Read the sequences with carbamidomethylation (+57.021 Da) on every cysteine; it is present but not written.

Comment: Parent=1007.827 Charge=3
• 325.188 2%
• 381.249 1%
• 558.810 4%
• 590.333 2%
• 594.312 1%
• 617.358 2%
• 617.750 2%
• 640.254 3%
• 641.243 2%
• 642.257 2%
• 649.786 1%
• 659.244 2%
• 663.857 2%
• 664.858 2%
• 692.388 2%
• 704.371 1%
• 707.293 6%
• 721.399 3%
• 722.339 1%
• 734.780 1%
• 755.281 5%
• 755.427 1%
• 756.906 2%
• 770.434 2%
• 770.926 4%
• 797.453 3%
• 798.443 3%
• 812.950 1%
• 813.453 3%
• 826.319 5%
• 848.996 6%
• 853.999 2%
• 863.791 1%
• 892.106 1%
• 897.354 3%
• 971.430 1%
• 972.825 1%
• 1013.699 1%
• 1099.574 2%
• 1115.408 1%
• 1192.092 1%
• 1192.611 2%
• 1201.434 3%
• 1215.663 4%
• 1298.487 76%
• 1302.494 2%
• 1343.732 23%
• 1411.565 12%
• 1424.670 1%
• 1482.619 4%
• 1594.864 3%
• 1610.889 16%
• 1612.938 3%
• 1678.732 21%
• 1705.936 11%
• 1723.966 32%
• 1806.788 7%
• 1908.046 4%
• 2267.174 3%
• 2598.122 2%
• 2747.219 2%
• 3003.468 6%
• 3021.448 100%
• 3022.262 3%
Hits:
1) LSKPATLNQYVQPVALPSGCAADGTM(+15.99)CR, 90%
Modifications: oxidation on M26
Explained intensity: 80%
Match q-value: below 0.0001
Precursor neutral mass: 3020.459 Da
Assigned peaks: 325.188 -> internal-VQP, 381.249 -> internal-PVAL, 558.810 -> b10^2+, 640.254 -> y5, 641.243 -> y12-NH3^2+, 663.857 -> b12-NH3^2+, 755.281 -> y6, 770.434 -> b14^2+, 826.319 -> y7, 897.354 -> y8, 1099.574 -> b10-NH3, 1201.434 -> y11, 1215.663 -> b11, 1298.487 -> y12, 1343.732 -> b12, 1411.565 -> y13, 1482.619 -> y14, 1610.889 -> b15, 1678.732 -> y16, 1705.936 -> b16-H2O, 1723.966 -> b16, 1806.788 -> y17, 1908.046 -> b18, 2267.174 -> b22, 3021.448 -> prec

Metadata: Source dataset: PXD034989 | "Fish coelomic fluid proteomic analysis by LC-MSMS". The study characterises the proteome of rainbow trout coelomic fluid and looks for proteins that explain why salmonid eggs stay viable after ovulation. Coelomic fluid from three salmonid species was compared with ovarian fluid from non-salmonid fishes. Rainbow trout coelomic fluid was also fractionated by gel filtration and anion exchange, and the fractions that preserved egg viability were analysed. Digestion: trypsin. Measurements were performed with timsTOF Pro as the instrument.